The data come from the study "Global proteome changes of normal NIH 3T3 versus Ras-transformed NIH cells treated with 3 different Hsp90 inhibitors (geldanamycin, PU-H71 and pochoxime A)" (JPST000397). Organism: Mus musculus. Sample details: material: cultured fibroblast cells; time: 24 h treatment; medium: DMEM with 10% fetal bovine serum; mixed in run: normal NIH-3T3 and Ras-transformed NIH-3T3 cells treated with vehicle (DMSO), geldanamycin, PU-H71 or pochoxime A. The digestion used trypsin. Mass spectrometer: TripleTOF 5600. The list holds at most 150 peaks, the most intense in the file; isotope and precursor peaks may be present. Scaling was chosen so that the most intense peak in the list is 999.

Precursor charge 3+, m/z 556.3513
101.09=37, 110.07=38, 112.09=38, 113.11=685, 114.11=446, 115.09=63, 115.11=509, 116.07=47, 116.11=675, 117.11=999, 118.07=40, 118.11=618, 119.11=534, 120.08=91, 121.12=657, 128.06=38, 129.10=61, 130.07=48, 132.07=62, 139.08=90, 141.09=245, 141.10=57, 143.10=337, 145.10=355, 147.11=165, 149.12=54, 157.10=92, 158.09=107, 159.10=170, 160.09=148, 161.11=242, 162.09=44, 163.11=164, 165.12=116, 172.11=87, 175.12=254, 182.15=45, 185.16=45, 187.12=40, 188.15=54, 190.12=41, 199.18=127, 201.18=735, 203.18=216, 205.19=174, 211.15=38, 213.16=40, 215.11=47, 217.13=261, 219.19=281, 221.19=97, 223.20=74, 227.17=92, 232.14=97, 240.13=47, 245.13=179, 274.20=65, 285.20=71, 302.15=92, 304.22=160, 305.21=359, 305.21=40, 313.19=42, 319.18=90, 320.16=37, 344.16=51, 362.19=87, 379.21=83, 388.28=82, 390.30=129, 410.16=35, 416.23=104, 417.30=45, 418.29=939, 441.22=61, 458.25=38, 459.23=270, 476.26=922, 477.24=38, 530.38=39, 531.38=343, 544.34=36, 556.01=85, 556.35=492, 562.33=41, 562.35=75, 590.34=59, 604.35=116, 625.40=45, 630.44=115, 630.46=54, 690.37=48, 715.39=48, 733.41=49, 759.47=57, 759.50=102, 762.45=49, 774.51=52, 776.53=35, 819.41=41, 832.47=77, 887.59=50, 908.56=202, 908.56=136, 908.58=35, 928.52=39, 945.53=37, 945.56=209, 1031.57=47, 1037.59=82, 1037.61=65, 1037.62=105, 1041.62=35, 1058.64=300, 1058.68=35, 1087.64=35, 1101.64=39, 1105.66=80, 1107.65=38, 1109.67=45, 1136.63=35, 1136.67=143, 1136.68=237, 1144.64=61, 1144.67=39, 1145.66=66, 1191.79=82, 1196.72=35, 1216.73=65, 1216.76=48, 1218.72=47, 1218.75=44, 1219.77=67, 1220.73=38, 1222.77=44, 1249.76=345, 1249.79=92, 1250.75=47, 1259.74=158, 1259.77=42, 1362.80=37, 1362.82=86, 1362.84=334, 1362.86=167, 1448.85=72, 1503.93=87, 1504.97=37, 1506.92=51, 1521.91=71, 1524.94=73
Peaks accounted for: 113.11 tag reporter, 114.11 tag reporter, 115.11 tag reporter, 116.11 tag reporter, 117.11 tag reporter, 118.11 tag reporter, 119.11 tag reporter, 121.12 tag reporter, 158.09 y1-NH3, 175.12 y1, 215.11 y2-NH3, 232.14 y2, 302.15 internal-PFG, 305.21 intact tag, 362.19 y3-NH3, 379.21 y3, 390.30 a1, 418.29 b1, 458.25 y4-H2O, 459.23 y4-NH3, 476.26 y4, 531.38 b2, 556.35 precursor 3+, 630.44 b3, 759.50 b4, 908.56 y5, 1037.61 y6, 1136.68 y7, 1191.79 b5, 1249.76 y8
Possible peptides:
1. [+304.2054]-IIVEK[+304.2054]PFGR - near certain
Formula: C64[13C]14H131N19[15N]2O18
Explained intensity: 47%
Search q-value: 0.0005
Order not shown by the fragments: none